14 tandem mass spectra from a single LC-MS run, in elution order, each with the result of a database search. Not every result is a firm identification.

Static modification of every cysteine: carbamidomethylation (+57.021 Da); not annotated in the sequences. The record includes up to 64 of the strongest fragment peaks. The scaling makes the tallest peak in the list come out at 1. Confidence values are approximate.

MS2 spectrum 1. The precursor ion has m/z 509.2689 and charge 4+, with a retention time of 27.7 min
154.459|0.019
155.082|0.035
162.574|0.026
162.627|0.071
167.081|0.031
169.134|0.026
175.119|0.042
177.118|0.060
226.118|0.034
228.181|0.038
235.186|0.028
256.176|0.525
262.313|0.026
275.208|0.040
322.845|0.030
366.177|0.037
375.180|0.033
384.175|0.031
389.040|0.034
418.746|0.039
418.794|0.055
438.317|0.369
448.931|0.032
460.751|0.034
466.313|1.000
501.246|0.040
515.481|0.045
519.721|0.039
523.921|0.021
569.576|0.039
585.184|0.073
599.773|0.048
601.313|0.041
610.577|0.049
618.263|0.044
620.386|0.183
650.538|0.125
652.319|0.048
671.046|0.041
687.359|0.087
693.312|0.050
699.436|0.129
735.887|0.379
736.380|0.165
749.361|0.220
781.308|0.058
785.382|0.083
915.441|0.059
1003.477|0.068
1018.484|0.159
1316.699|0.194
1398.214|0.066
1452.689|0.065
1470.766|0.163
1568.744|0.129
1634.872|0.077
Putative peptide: RVPLPGPEGQHS(+79.97)PVEVKK
Estimated confidence: fairly high, 90%
Intensity explained: 59%; From protein: Caskin-1-like (LOC113072583, A0A6P6MXM5); Neutral mass: 2033.046 Da
Assigned peaks: 466.313 b4 | 256.176 b2 | 735.887 y14-98^2 | 438.317 a4 | 1316.699 y12-98 | 620.386 b6 | 1470.766 y14-98 | 699.436 y6 | 1568.744 y14 | 687.359 y13-98^2 | 177.118 b3^2 | 275.208 y2 | 228.181 a2 | 155.082 internal-PG

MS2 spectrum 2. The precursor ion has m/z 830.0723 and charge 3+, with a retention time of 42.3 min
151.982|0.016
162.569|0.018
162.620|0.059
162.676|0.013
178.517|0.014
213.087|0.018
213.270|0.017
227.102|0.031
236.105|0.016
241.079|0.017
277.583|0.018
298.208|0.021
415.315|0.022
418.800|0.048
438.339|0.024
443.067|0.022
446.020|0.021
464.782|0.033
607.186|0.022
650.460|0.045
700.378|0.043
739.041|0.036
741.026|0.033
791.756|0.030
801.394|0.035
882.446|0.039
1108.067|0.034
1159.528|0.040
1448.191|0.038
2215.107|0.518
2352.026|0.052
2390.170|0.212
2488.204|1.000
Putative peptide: SGEPPKEPEVQQSS(+79.97)PKQSLLSR
Estimated confidence: low, 45%
Other candidates: SGEPPKEPEVQQS(+79.97)SPKQSLLSR - very low, 10%; something else - low, 45%
Too few site-determining ions to place the modification firmly.
Neutral mass: 2487.195 Da
Assigned peaks (first sequence): 2488.204 parent | 2215.107 y19 | 882.446 y15^2 | 739.041 y19^3 | 1108.067 y19^2 | 464.782 y8^2

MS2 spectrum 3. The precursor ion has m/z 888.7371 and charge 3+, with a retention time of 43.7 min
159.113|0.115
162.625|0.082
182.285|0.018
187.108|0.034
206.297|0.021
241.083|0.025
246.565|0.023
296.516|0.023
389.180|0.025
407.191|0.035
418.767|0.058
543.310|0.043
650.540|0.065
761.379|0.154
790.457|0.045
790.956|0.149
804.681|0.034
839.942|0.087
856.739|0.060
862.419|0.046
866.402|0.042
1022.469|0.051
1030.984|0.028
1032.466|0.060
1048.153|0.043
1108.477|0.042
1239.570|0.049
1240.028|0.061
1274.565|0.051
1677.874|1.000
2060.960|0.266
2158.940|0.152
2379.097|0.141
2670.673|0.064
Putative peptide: SVYGVVDDTHTQS(+79.97)PVHTPSQQSSK
Estimated confidence: medium, 70%
Other candidates: SVYGVVDDTHT(+79.97)QSPVHTPSQQSSK - very low, 10%; SVYGVVDDT(+79.97)HTQSPVHTPSQQSSK - very low, 5%; something else - very low, 15%
Too few site-determining ions to place the modification firmly.
From protein: Regulator of G-protein signaling 6-like isoform X1 (LOC113120891, A0A6P6RNB7); Neutral mass: 2663.189 Da
Assigned peaks (first sequence): 2060.960 y19-98 | 761.379 y7 | 2158.940 y19 | 159.113 a2 | 1239.570 y22^2 | 862.419 y8 | 1108.477 b20^2 | 407.191 b4 | 187.108 b2 | 1030.984 y19-98^2 | 389.180 b4-18

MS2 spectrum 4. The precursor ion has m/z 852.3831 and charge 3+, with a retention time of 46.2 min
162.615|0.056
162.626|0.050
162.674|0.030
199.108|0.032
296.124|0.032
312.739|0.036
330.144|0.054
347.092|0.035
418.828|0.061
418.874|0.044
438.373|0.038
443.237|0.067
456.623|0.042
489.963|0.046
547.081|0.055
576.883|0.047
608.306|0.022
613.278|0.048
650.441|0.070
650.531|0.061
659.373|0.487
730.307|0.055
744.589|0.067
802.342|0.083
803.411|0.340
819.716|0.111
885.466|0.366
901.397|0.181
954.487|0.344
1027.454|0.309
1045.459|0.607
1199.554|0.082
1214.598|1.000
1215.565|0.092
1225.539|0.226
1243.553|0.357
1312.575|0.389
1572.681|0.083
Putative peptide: LDSGYHEVGSPTPYS(+79.97)PEPADKTK
Estimated confidence: fairly high, 90%
Intensity explained: 78%; From protein: Uncharacterized protein LOC113046144 isoform X1 (LOC113046144, A0A6P6JUH3); Neutral mass: 2554.127 Da
Assigned peaks: 1214.598 y11-98 | 1045.459 b10 | 659.373 y6 | 1312.575 y11 | 885.466 y8 | 1243.553 b12 | 954.487 y9-98 | 1027.454 b10-18 | 1225.539 b12-18 | 901.397 b8 | 819.716 parent-98^3 | 1215.565 a12 | 802.342 b7 | 1572.681 b15-98 | 443.237 y8^2 | 613.278 b12-18^2 | 199.108 internal-PT

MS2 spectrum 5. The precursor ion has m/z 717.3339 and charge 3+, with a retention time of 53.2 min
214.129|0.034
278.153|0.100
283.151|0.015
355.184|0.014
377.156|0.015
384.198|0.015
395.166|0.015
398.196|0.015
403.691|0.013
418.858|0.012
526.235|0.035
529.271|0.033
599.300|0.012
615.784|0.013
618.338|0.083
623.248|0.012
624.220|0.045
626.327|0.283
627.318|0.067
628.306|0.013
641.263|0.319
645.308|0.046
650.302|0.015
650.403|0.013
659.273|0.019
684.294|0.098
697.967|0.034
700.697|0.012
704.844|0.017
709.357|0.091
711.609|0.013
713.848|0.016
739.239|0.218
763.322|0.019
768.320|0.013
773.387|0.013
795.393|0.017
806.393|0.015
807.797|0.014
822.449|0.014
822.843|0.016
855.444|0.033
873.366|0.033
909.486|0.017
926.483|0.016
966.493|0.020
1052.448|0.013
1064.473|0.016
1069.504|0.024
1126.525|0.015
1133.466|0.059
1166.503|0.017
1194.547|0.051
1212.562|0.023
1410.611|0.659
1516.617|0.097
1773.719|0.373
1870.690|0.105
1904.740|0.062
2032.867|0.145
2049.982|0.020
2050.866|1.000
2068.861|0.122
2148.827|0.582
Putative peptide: EQHIHPALCGSLT(+79.97)PPQER
Estimated confidence: fairly high, 90%
Intensity explained: 12%; Neutral mass: 2148.980 Da
Assigned peaks: 626.327 y5 | 709.357 y6-98 | 645.308 b5 | 529.271 y4 | 1212.562 b11-18 | 966.493 y9-98 | 795.393 b7-18 | 713.848 b13-98^2 | 1064.473 y9 | 926.483 b8 | 398.196 b7-18^2 | 395.166 b3 | 377.156 b3-18 | 355.184 y6-98^2 | 822.449 y7-98 | 615.784 b11^2

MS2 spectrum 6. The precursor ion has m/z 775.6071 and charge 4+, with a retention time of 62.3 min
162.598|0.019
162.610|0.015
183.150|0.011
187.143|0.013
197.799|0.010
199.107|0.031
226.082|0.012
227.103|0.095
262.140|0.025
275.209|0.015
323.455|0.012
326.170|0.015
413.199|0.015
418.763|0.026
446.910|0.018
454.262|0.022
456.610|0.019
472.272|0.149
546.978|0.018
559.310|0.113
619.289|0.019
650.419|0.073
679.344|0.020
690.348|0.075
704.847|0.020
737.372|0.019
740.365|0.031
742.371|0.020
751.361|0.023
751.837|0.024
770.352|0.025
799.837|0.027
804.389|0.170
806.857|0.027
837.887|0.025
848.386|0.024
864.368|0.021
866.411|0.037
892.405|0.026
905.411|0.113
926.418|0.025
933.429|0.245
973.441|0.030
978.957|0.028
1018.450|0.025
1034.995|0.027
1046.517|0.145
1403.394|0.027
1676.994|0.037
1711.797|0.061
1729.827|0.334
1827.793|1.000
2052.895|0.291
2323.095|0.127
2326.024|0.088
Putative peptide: KTPEGSAS(+79.97)PVQGQHGATNPELENMSPLDK
Estimated confidence: low, 55%
Other candidates: KT(+79.97)PEGSASPVQGQHGATNPELENMSPLDK - very low, 20%; KTPEGS(+79.97)ASPVQGQHGATNPELENMSPLDK - very low, 10%
Too few site-determining ions to place the modification firmly.
From protein: Mitochondrial import receptor subunit TOM70 (LOC113050608, A0A6P6KCE3); Neutral mass: 3098.399 Da
Assigned peaks (first sequence): 1827.793 b18 | 1729.827 b18-98 | 933.429 y8 | 804.389 y7 | 472.272 y4 | 1046.517 y9 | 559.310 y5 | 227.103 internal-PE | 690.348 y6 | 740.365 b8-98 | 199.107 internal-TP | 1034.995 b21-98^2 | 806.857 b16^2 | 1018.450 b20-18^2 | 262.140 y2 | 848.386 b17-18^2 | 454.262 y4-18 | 326.170 internal-PLD | 413.199 internal-SPLD

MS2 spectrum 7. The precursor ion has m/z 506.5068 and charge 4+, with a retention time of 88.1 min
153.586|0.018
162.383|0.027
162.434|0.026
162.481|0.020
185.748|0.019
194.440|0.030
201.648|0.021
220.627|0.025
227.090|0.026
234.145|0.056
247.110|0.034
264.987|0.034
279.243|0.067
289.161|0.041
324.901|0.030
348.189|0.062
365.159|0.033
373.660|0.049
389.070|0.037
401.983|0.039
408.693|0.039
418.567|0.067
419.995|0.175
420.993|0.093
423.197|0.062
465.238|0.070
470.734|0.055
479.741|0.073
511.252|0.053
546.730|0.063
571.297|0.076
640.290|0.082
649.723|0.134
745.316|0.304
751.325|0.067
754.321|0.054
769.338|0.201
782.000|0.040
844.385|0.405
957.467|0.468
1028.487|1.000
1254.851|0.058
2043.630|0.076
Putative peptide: HFGHHEVLALLEEYNSK
Estimated confidence: high, 99%
Intensity explained: 40%; From protein: glutaminase (LOC113108354, A0A6P6Q184); Neutral mass: 2021.998 Da
Assigned peaks: 957.467 b8 | 844.385 b7 | 745.316 b6 | 769.338 y6 | 640.290 y5 | 571.297 b10^2 | 751.325 y6-18 | 348.189 y3 | 234.145 y2 | 511.252 y4

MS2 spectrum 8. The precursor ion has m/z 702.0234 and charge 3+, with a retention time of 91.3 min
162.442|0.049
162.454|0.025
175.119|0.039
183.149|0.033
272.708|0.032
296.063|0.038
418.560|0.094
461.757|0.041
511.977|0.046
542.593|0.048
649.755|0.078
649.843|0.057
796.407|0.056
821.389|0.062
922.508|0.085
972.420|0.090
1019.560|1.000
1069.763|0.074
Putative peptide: APQPSVS(+79.97)PQIPPSAELHLR
Estimated confidence: low, 50%
Other candidates: APQPS(+79.97)VSPQIPPSAELHLR - very low, 10%; something else - low, 40%
Too few site-determining ions to place the modification firmly.
Neutral mass: 2103.048 Da
Assigned peaks (first sequence): 1019.560 y9 | 972.420 b9 | 922.508 y8 | 461.757 y8^2 | 175.119 y1

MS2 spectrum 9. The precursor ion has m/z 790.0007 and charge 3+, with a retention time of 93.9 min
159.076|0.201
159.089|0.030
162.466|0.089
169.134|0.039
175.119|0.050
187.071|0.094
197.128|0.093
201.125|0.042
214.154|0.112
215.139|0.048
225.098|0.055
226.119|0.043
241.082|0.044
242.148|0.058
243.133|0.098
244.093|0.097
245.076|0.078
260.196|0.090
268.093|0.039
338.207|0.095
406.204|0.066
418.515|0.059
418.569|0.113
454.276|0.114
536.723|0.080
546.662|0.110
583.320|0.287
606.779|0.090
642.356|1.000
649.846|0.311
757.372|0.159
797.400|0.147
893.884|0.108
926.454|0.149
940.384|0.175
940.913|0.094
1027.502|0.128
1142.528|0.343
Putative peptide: QILEMS(+79.97)ADEEDTEDVEGHIK
Estimated confidence: fairly high, 90%
Intensity explained: 27%; Neutral mass: 2366.980 Da
Assigned peaks: 1142.528 y10 | 583.320 y5 | 926.454 y8 | 1027.502 y9 | 454.276 y4 | 214.154 a2 | 338.207 b3-17 | 260.196 y2 | 242.148 b2

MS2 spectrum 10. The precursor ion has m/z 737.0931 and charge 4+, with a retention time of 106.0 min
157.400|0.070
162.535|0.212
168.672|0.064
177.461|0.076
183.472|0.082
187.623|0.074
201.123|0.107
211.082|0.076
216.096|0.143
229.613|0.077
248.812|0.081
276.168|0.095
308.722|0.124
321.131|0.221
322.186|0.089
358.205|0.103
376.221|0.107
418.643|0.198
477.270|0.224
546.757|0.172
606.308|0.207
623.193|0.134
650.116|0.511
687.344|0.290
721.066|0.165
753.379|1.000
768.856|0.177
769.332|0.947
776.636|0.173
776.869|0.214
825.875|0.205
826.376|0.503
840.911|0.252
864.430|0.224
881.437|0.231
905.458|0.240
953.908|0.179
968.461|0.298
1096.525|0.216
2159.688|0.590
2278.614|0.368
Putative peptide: DQKLS(+79.97)ELDDRADALQAGASQFETSAAK
Estimated confidence: fairly high, 90%
Intensity explained: 42%; Neutral mass: 2944.343 Da
Assigned peaks: 753.379 y7 | 769.332 b13^2 | 968.461 y9 | 840.911 b15-98^2 | 881.437 y8 | 477.270 y5 | 1096.525 y11 | 606.308 y6 | 825.875 b14^2 | 216.096 a2 | 376.221 y4 | 201.123 y2-17 | 358.205 y4-18

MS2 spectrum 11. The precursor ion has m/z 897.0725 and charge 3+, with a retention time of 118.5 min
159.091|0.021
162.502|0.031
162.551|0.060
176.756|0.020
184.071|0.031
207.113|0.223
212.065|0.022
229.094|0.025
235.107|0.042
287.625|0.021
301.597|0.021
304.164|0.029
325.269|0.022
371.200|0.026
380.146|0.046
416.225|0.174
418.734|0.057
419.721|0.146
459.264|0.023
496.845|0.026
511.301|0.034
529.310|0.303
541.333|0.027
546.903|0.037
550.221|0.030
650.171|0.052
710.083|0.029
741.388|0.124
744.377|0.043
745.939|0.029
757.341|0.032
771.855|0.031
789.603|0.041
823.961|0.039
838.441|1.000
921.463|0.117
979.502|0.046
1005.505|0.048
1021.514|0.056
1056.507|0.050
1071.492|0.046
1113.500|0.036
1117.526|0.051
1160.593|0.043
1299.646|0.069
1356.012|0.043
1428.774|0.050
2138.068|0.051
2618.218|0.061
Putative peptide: SFNNSSGPDLQHWVTT(+79.97)PPDIPGSR
Estimated confidence: medium, 80%
Other candidates: SFNNSSGPDLQHWVT(+79.97)TPPDIPGSR - very low, 10%
Too few site-determining ions to place the modification firmly.
From protein: Solute carrier family 25 member 46-like (LOC113084149, A0A6P6NNE2); Neutral mass: 2688.196 Da
Assigned peaks (first sequence): 838.441 y8 | 529.310 y5 | 207.113 a2 | 416.225 y4 | 419.721 y8^2 | 741.388 y7 | 921.463 y9-98 | 1021.514 y19-98^2 | 235.107 b2 | 511.301 y5-18 | 771.855 y13^2 | 550.221 b5 | 371.200 y7^2 | 229.094 internal-NN | 159.091 W immonium

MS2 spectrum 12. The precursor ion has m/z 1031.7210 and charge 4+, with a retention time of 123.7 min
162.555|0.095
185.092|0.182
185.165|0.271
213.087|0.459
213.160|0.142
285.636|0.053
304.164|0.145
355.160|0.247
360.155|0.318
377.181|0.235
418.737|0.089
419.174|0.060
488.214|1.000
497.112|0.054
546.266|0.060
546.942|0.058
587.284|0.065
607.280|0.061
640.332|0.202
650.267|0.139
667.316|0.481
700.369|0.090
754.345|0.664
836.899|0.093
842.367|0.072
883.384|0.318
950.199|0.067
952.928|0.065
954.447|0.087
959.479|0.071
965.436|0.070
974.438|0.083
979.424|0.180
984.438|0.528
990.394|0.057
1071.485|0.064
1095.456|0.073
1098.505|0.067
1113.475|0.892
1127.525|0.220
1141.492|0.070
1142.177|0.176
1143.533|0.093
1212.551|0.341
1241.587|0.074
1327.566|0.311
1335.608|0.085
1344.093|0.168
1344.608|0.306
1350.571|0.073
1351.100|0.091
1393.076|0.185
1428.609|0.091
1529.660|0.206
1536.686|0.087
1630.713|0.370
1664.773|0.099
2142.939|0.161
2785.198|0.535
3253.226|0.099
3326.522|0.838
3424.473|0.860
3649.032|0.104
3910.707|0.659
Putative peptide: VLPDFQPAADSVVPHIES(+79.97)PDEGITTTDVETESPHEER
Estimated confidence: fairly high, 85%
Other candidates: something else - very low, 15%
Intensity explained: 71%; From protein: LOW QUALITY PROTEIN: microtubule-associated protein 1A-like (LOC113106275, A0A6P6PRR7); Neutral mass: 4122.855 Da
Assigned peaks: 488.214 internal-PDFQ | 1113.475 y9 | 3424.473 y31 | 3326.522 y31-98 | 754.345 y6 | 2785.198 y24 | 984.438 y8 | 667.316 y5 | 213.087 internal-PD | 1630.713 y14 | 1212.551 y10 | 360.155 internal-PDF | 883.384 y7 | 1327.566 y11 | 185.165 a2 | 355.160 internal-PAAD | 1529.660 y13 | 1393.076 y24^2 | 185.092 internal-SP | 1142.177 y31^3 | 1344.093 y24-98^2 | 304.164 y2 | 213.160 b2 | 1428.609 y12 | 700.369 b6 | 1095.456 y9-18 | 965.436 y17^2 | 1071.485 y19^2 | 419.174 internal-TTTD | 285.636 y4^2

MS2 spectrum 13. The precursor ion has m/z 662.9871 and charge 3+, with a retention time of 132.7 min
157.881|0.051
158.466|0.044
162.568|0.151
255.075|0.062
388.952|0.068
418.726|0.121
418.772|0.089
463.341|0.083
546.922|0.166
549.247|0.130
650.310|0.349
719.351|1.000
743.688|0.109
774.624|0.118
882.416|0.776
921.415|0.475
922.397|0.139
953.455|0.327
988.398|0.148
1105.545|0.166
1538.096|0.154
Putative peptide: RNS(+79.97)IEIAGLAYGLENMR
Estimated confidence: fairly high, 90%
Intensity explained: 61%; Neutral mass: 1985.939 Da
Assigned peaks: 719.351 y6 | 882.416 y7 | 921.415 b8 | 953.455 y8 | 1105.545 b10 | 549.247 y4

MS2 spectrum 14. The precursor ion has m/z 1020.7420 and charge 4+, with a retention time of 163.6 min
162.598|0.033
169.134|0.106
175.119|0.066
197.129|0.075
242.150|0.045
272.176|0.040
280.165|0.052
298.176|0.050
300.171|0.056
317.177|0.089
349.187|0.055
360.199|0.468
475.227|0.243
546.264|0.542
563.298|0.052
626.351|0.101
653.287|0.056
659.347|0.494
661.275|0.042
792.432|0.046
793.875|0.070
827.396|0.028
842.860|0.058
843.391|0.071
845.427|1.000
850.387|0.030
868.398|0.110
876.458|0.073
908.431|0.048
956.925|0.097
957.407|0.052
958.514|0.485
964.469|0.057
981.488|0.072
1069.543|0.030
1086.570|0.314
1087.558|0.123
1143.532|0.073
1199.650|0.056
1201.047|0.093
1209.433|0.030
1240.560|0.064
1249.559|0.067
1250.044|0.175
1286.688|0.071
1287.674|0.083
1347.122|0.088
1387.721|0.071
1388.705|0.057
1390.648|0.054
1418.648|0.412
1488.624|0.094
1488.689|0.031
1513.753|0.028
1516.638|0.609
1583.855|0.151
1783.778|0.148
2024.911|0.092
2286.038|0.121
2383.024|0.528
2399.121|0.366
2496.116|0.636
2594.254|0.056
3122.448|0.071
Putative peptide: S(+79.97)RSIHEDCSGPPLPAVELNEDLPVTSLQIWLADGQR
Estimated confidence: low, 50%
Other candidates: SRS(+79.97)IHEDCSGPPLPAVELNEDLPVTSLQIWLADGQR - very low, 35%; SRSIHEDCS(+79.97)GPPLPAVELNEDLPVTSLQIWLADGQR - very low, 10%
Too few site-determining ions to place the modification firmly.
From protein: LOW QUALITY PROTEIN: UBX domain-containing protein 2A-like (LOC113120479, A0A6P6RKS6); Neutral mass: 4078.939 Da
Assigned peaks (first sequence): 845.427 y7 | 1516.638 b13 | 546.264 y5 | 659.347 y6 | 958.514 y8 | 360.199 y3 | 1418.648 b13-98 | 2399.121 b22-98 | 1086.570 y9 | 475.227 y4 | 1583.855 y14 | 1783.778 b16 | 2286.038 b21-98 | 169.134 internal-PV-28 | 626.351 internal-PVTSLQ | 956.925 b17^2 | 1488.624 a13 | 1347.122 b24^2 | 197.129 internal-PV | 1143.532 b21-98^2 | 1387.721 y12 | 3122.448 b28 | 1286.688 y11 | 793.875 b15-98^2 | 175.119 y1 | 842.860 b15^2 | 964.469 b18-98^2 | 653.287 b12-98^2 | 300.171 internal-IW | 1199.650 y10 | 280.165 internal-PVT-18 | 298.176 internal-PVT | 792.432 y14^2 | 242.150 internal-LQ | 661.275 b5 | 272.176 internal-IW-28 | 1488.689 b27-18^2 | 1069.543 y9-17 | 1209.433 b10

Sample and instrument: Species of origin: Carassius carassius. Digested with trypsin. Spectrometer: Q Exactive.